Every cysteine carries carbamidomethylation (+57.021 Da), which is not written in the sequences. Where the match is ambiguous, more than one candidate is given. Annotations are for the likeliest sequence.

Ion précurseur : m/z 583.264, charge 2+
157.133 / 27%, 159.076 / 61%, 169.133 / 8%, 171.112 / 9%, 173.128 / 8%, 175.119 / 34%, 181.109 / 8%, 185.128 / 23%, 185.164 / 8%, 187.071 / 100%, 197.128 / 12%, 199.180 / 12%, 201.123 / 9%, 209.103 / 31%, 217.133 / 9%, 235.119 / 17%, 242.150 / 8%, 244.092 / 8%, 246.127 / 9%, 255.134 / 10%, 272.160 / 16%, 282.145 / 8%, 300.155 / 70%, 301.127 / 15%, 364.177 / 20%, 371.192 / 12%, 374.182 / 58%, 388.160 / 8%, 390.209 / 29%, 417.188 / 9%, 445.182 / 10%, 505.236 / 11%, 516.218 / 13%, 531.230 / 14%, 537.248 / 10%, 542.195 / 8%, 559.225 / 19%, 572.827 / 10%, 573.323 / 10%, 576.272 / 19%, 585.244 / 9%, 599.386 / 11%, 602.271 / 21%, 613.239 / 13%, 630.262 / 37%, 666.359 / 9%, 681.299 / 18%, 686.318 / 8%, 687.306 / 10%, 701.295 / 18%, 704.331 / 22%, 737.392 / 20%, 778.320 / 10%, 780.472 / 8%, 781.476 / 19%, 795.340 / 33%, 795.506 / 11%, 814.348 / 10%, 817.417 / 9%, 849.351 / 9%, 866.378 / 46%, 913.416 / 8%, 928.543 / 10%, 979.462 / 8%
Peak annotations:
ion	m/z
a2	159.076
b2	187.071
a3	272.160
b3-H2O	282.145
b3	300.155
b4	371.192
y3	374.182
internal SYH	388.160
internal GSYH	445.182
y4	537.248
y6	681.299
y7-NH3	778.320
y7	795.340
y8-NH3	849.351
y8	866.378
y9	979.462
Proposed peptide: DALANGSYHAF
Confidence: 0.99
Formula: C52H72N14O17
Calculated mass: 1164.5200 Da
Share of listed intensity explained: 41%
From protein: Bmp family protein (SPO0648, Q5LVQ2)
Location: 307-317
Measured neutral mass: 1164.513 Da
Specificity: one end was not made by the enzyme
Residues the ladder does not order: D1-A2, G6-S7, H9-F11

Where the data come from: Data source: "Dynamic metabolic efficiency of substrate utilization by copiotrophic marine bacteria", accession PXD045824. Organisms in this study: Alteromonas macleodii and Ruegeria pomeroyi DSS-3. Sample conditions: strain: DSS-3; material: cells; medium: acetate. The digestion used trypsin. The instrument in this experiment was Orbitrap Fusion.